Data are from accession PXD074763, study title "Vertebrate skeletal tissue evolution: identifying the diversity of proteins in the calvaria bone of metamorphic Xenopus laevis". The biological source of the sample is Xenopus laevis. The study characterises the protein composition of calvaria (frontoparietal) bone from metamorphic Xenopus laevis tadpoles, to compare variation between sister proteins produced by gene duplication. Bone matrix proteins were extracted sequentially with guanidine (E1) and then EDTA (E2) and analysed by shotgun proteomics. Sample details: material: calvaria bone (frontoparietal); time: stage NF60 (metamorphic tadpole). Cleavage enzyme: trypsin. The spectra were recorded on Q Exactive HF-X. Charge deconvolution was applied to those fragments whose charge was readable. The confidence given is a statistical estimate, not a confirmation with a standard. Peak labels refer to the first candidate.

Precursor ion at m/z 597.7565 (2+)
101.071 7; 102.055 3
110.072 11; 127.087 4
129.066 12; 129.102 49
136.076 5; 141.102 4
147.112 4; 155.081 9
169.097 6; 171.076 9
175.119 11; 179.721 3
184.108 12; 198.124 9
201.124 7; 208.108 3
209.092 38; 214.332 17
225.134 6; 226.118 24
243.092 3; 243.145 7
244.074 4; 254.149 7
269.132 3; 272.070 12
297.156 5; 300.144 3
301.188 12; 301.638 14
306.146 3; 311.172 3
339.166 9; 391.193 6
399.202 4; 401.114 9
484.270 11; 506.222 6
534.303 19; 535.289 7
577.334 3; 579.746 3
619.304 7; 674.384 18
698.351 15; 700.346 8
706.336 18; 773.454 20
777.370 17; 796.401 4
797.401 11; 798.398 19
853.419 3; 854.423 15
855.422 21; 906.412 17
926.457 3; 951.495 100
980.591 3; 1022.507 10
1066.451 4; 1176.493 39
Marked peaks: y1 +R 175.119, y3 +SE 391.193, y4 +D 506.222, y5 +L 619.304, y6 +S 706.336, y7 +A 777.370, y8 +E 906.412, y9 +C[Carbamidomethyl] 1066.451, y5-17^2 301.638, b2-17 272.070, b3-17 401.114, a1 101.071, imm E 102.055
Interpretation: QC[Carbamidomethyl]EASLDSER
Match probability: 99%
PTMs: carbamidomethylation on C2 | Mass error: +0.2 ppm | Matched intensity: 17% | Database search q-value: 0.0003 | Protein: Insulin-like growth factor-binding protein 1 (igfbp1.L, A0A1L8FWS6) | Residues: 227-236 | Neutral mass: 1193.498 Da